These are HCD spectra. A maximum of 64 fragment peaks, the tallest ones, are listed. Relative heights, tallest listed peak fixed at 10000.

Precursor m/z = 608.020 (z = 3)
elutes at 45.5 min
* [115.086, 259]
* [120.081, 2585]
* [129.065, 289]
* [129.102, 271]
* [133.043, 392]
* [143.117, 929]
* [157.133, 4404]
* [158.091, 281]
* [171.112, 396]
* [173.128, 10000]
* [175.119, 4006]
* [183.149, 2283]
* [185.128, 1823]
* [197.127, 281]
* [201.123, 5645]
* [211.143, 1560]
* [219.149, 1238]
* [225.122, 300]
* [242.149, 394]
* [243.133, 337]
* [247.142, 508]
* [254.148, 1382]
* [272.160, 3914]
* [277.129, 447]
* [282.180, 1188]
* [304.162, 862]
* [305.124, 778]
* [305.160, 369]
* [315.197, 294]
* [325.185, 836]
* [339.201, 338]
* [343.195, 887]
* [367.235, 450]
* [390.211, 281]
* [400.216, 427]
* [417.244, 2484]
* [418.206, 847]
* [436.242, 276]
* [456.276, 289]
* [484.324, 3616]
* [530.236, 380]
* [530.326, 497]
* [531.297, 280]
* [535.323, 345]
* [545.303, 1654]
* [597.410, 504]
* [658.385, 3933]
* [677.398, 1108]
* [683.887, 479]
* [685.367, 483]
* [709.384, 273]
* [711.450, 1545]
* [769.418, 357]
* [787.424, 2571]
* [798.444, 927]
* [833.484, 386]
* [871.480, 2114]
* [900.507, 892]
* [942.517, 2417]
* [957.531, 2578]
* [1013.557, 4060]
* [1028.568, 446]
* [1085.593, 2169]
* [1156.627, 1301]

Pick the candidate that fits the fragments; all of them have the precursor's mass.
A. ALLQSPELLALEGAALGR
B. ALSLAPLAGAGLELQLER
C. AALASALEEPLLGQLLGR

Choice B, ALSLAPLAGAGLELQLER.

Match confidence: confident, 99%
Peak labels:
  129.065 internal AG
  143.117 internal GL-CO
  157.133 a2
  158.091 y1-NH3
  171.112 internal GL
  173.128 internal LS-CO
  175.119 y1
  183.149 internal PL-CO
  185.128 b2
  201.123 internal LS
  211.143 internal PL
  225.122 internal LE-H2O
  242.149 internal LQ
  243.133 internal LE
  254.148 b3-H2O
  272.160 b3
  282.180 internal LAP
  304.162 y2
  339.201 internal PLAG
  367.235 b4-H2O
  400.216 y3-NH3
  417.244 y3
  456.276 b5
  535.323 b6-H2O
  545.303 y4
  658.385 y5
  683.887 y13++
  769.418 y6-H2O
  787.424 y6
  900.507 y7
  957.531 y8
  1028.568 y9
  1085.593 y10
  1156.627 y11